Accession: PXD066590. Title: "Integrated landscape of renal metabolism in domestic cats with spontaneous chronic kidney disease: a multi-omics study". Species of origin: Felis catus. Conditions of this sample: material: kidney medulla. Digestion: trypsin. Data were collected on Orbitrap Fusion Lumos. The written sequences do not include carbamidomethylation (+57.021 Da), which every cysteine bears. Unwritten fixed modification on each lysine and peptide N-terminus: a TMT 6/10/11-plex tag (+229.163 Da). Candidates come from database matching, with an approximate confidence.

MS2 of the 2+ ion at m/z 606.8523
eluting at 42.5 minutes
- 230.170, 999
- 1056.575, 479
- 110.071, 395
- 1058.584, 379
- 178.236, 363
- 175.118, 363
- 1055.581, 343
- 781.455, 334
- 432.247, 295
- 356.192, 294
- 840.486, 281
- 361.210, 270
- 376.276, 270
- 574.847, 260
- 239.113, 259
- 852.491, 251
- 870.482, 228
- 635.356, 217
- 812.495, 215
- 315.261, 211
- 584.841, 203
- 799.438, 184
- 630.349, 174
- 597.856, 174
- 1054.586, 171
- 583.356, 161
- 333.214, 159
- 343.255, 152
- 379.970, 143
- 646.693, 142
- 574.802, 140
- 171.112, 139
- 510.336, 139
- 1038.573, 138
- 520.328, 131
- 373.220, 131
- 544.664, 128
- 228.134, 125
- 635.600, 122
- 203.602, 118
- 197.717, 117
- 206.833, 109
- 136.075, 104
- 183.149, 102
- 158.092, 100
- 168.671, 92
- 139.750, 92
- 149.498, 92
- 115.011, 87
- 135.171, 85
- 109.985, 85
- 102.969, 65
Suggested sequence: MAPTPIPTR
How sure: high
Modifications: only the fixed ones | Formula: C51[13C]4H94N13[15N]O14S | Theoretical neutral mass: 1211.6899 Da | Error: +0.1 ppm | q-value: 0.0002 | Protein match: ADF-H domain-containing protein (DBN1, A0ABI7Y6Y9) | Position in protein: 373-381 | Taxon: Felis catus | Observed mass: 1211.690 Da
Assigned peaks:
mz,ion
158.092,y_1-NH3
175.118,y_1
230.170,whole tag
333.214,a_1
356.192,y_3-NH3
361.210,b_1
373.220,y_3
432.247,b_2
583.356,y_5
630.349,b_4
781.455,y_7
812.495,a_6
840.486,b_6
852.491,y_8
1038.573,b_8